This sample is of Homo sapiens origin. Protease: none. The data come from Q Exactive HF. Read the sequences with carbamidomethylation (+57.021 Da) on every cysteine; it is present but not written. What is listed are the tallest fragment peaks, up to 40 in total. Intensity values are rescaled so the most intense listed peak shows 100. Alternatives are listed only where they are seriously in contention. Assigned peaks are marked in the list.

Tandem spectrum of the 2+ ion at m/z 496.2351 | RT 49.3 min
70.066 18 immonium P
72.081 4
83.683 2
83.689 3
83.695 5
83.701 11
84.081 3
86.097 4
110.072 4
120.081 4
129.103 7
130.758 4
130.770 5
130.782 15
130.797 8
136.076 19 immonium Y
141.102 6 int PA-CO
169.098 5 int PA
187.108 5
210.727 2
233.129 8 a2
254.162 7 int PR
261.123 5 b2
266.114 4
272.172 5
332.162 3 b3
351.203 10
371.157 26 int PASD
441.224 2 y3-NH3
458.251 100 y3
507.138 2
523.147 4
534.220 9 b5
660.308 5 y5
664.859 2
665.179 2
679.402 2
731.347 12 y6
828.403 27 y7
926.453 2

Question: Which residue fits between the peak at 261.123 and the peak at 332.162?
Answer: Observed difference: 71.039. Matching residue: alanine (A). Residue mass: 71.037.

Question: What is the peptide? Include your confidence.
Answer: YPASDPRW, probability 99%

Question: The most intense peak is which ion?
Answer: What appears at m/z 458.251 is y3, namely the last 3 residues (PRW), charge 1+.